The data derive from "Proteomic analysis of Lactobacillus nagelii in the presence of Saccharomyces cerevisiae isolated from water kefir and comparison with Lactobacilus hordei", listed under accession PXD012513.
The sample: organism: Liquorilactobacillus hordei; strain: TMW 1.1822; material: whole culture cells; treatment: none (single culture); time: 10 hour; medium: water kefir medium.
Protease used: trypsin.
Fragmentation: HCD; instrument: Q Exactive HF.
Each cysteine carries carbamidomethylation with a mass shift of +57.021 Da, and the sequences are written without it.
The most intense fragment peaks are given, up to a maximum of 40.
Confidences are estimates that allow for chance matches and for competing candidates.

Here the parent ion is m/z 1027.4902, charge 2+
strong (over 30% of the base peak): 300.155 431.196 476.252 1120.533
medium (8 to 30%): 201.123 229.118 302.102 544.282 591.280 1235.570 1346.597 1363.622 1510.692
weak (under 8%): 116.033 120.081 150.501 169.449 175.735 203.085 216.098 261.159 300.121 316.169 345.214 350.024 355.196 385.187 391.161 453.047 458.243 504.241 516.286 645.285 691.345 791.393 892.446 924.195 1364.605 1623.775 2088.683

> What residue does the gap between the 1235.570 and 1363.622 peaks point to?
For a gap of 128.052, the match is glutamine (Q), with residue mass 128.059.

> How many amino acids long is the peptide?
Length: 18 residues.

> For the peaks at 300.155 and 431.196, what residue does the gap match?
The match is methionine (M): gap 131.041, residue mass 131.040.

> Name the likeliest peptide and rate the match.
DIAMIFQDPMTSLDPTMK (99%)

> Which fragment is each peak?
ion	m/z
immonium F	120.08
a2+	201.12
AM internal	203.09
b2+	229.12
IF internal	261.16
b3+	300.16
IAM internal	316.17
FQD internal	391.16
b4+	431.20
y4-H2O+	458.24
y4+	476.25
IFQD internal	504.24
a5+	516.29
b5+	544.28
y5+	591.28
b6+	691.35
y7+	791.39
y8+	892.45
y10+	1120.53
y11+	1235.57
y12-NH3+	1346.60
y12+	1363.62
y13+	1510.69
y14+	1623.78

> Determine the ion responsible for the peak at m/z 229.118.
m/z 229.118, ion b2+, the first 2 residues (DI), charge 1+.

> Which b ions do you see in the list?
b2, b3, b4, b5 and b6.

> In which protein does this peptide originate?
Peptide ABC transporter ATP-binding protein (BSQ50_00860, A0A3Q8CN98, Liquorilactobacillus nagelii), residues 92 to 109 (not unique: other genes encoding it, 1).

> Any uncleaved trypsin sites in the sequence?
None present.